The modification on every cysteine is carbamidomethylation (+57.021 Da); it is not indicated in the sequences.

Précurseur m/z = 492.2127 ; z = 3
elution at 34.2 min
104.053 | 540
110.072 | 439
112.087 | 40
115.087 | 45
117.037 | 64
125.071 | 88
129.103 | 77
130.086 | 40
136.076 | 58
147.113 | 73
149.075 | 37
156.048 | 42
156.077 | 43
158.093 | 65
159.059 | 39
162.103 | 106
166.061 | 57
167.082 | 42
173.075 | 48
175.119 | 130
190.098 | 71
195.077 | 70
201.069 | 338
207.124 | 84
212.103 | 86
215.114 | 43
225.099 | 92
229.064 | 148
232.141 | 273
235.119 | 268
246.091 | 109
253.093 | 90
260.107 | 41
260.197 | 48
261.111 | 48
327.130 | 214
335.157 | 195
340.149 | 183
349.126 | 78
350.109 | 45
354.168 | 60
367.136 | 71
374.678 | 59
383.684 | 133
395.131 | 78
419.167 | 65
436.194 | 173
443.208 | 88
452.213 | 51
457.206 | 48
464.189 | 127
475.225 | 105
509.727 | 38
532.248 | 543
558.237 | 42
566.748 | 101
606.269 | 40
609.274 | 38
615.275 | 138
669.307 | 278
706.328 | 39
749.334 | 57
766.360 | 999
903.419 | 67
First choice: MNPNDHPHGGGEGR - 99%
Formula: C58H87N23O21S | Explained intensity: 72% | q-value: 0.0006 | Protein: Large ribosomal subunit protein uL2 (rplB, P60431) | Protein's organism: Staphylococcus aureus | Residues the ladder does not order: M1-N2, G10-E12
Explained peaks:
175.119	y1 +R
232.141	y2 +G
475.225	y5 +GGE
532.248	y6 +G
669.307	y7 +H
335.157	y7(2+)
766.360	y8 +P
383.684	y8(2+)
903.419	y9 +H
452.213	y9(2+)
509.727	y10(2+) +D
566.748	y11(2+) +N
615.275	y12(2+) +P
246.091	b2 +MN
158.093	y1-NH3
215.114	y2-NH3
749.334	y8-NH3
374.678	y8-H2O(2+)
443.208	y9-H2O(2+)
558.237	y11-NH3(2+)
606.269	y12-H2O(2+)
229.064	b2-NH3
207.124	int HP-CO
212.103	int NP
225.099	int DH-CO
235.119	int HP
253.093	int DH
327.130	int PND
367.136	int NDH
464.189	int PNDH
104.053	imm(M)
110.072	imm(H)
112.087	imm(R-NH3)

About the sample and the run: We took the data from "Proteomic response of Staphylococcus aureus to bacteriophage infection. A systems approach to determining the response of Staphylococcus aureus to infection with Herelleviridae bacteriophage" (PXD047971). Biological source: Staphylococcus aureus. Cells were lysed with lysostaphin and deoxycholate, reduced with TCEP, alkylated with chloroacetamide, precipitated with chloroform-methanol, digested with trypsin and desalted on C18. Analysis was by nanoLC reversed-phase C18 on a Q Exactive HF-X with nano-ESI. The protein sample was treated with trypsin for digestion.